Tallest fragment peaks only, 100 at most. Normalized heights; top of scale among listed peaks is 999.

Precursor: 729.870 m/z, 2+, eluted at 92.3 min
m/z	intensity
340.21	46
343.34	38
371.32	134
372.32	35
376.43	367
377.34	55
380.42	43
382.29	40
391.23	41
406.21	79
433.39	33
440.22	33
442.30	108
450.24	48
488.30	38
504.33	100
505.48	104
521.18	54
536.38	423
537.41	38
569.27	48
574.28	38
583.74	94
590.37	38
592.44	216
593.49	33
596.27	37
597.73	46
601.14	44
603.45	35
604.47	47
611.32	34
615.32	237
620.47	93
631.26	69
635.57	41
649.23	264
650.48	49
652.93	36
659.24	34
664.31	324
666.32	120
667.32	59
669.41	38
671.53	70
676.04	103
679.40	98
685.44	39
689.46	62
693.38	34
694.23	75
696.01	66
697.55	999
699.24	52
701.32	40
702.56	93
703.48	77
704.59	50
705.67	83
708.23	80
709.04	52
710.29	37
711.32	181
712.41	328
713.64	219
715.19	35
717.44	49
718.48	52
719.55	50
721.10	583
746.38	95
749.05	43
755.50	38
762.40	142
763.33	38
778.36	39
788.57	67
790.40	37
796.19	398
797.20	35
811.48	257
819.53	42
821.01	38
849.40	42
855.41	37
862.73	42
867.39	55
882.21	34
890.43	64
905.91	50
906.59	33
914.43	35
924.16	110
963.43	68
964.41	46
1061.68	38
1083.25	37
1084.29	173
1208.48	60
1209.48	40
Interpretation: YEFEQGLSEK(tmt), 99%
Modifications: a TMT 6/10/11-plex tag on K10; Formula: C63[13C]4H100N13[15N]O22; Calculated mass: 1457.7241 Da; Cleavages seen: 7 of 9; Protein match: MICOS complex subunit Mic60 (Immt, Q8CAQ8); Organism: Mus musculus; Measured neutral mass: 1457.725 Da
Ion assignments: b(5) = 697.55, parent-H2O 2+ = 721.10, y(1) = 376.43, y(3) = 592.44, y(2) = 505.48, b(5)-H2O = 679.40, y(4) = 705.67, y(1) isotope = 377.34, b(4) = 569.27, y(3) isotope = 593.49, b(3) = 440.22

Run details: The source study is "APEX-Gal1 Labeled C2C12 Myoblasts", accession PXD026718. Material from Mus musculus was analysed. Recorded for this sample: strain: C2C12; material: myoblast cells; treatment: APEX-galectin-1 proximity labeling; extract: streptavidin enrichment of biotinylated proteins. The digestion used trypsin. MS/MS on Orbitrap Fusion, fragmentation by CID. MS2 resolution: low (0.5 m/z tolerance).